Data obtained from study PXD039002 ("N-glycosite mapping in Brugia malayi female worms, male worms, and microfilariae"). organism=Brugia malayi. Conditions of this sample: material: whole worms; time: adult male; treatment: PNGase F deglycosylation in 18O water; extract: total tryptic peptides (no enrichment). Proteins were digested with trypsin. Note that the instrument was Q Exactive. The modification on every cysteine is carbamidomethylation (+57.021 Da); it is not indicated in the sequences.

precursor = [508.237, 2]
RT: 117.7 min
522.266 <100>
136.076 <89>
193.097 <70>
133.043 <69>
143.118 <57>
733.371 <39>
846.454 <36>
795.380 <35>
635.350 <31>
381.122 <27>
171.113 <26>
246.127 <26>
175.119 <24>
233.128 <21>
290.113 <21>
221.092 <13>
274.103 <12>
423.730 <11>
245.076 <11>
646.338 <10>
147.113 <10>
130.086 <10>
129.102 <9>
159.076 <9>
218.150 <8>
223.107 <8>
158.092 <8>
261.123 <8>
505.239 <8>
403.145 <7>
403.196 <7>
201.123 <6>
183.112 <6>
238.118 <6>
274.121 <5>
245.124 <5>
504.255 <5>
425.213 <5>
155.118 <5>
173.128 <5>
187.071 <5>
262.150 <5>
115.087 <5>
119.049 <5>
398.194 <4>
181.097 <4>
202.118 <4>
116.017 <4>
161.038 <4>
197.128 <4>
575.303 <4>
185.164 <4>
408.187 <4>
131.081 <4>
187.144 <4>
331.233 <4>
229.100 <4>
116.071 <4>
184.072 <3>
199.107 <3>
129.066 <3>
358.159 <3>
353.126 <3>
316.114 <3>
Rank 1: GYCLPYSR
Confidence: 99%
Modified residues: only the fixed ones
Formula: C45H66N12O13S
Share of listed intensity explained: 59%
Bonds covered: 6 of 7
Neutral mass: 1014.459 Da
Order not fixed by the main ion series: G1-Y2
Assigned peaks: 133.04 = immonium C(cam); 136.08 = immonium Y; 158.09 = y1-NH3; 175.12 = y1; 193.10 = a2; 221.09 = b2; 233.13 = int(PY-CO); 245.12 = y2-NH3; 246.13 = int(CL-CO); 261.12 = int(PY); 262.15 = y2; 274.12 = int(CL); 353.13 = a3; 381.12 = b3; 398.19 = y6²⁺; 408.19 = y3-NH3; 425.21 = y3; 504.26 = y4-H2O; 505.24 = y4-NH3; 522.27 = y4; 635.35 = y5; 795.38 = y6